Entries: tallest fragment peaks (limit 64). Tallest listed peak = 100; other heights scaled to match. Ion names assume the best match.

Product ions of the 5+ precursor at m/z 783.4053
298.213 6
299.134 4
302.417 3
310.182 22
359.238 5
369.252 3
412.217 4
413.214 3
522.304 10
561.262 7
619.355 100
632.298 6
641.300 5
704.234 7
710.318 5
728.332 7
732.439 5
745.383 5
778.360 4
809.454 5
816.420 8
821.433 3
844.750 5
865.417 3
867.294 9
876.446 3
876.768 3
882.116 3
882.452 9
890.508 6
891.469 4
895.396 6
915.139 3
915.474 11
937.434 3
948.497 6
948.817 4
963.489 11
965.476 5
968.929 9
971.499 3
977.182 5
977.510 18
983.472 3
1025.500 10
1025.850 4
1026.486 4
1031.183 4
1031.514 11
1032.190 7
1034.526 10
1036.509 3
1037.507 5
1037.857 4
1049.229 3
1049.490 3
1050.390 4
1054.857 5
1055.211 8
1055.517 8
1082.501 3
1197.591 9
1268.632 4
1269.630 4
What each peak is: no ion series assigned
Candidate: not identified
Observed mass: 3911.990 Da

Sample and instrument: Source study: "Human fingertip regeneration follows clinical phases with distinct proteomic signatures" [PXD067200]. The origin of the sample is Homo sapiens. Sample details: material: wound fluid; clinical group: fingertip amputation wound; treatment: silicone finger cap. Proteins were cut into peptides with trypsin. Mass spectrometer: Q Exactive HF.